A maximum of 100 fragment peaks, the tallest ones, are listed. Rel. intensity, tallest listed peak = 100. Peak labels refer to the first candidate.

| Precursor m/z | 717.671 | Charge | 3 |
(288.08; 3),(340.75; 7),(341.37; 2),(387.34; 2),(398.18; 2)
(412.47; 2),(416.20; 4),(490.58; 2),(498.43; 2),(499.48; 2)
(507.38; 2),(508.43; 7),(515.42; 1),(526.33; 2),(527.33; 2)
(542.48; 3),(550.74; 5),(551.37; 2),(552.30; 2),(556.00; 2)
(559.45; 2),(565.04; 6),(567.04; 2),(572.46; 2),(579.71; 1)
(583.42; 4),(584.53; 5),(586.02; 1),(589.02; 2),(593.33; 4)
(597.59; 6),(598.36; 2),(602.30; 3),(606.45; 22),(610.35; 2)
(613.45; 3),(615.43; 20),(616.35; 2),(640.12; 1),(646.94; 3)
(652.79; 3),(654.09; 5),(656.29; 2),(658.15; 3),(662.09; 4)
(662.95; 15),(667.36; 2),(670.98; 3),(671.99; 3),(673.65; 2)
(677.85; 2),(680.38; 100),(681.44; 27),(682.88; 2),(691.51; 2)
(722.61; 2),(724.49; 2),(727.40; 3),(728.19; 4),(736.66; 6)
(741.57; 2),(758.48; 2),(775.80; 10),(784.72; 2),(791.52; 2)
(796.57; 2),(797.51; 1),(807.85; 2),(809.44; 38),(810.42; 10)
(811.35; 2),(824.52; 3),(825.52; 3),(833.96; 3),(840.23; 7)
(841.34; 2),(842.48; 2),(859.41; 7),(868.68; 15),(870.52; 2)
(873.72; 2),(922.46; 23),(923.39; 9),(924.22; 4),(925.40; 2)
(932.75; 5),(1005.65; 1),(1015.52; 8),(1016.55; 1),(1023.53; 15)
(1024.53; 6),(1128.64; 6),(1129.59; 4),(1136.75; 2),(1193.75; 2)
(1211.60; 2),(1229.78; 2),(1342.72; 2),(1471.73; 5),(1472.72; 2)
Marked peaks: y5 (583.42) | y6 (680.38) | y6 2+ (340.75) | y7 (809.44) | y8 (922.46) | y9 (1023.53) | y10 (1136.75) | y11 2+ (646.94) | y15 2+ (868.68) | y16 2+ (932.75) | b3 (288.08) | b4 (416.20) | b6 (602.30) | b8 (859.41) | b9 (1015.52) | b10 (1128.64) | b10 2+ (565.04) | b11 2+ (615.43) | b12 (1342.72) | b13 (1471.73) | b11-H2O 2+ (606.45) | b12-H2O 2+ (662.95) | b13-H2O 2+ (727.40) | y13 2+ or b14-H2O 2+ (775.80) | y6 M+1 (681.44) | y7 M+1 (810.42) | y8 M+1 (923.39) | b9 M+1 (1016.55) | y9 M+1 (1024.53) | b10 M+1 (1129.59) | b13 M+1 (1472.72)
Rank 1: DGDQGEEQRITIEPGTSYR (secure)
Formula: C88H139N27O36
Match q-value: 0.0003

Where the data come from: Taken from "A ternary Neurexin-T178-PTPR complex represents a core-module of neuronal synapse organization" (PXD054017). Organisms in this study: Mus musculus and Rattus norvegicus. Conditions of this sample: material: brain membrane fraction; treatment: affinity purification with anti-NRX1-3; method: Orbitrap Elite, CID top10. Protease for the digest: trypsin. Expect fragment mass errors of up to 0.5 m/z.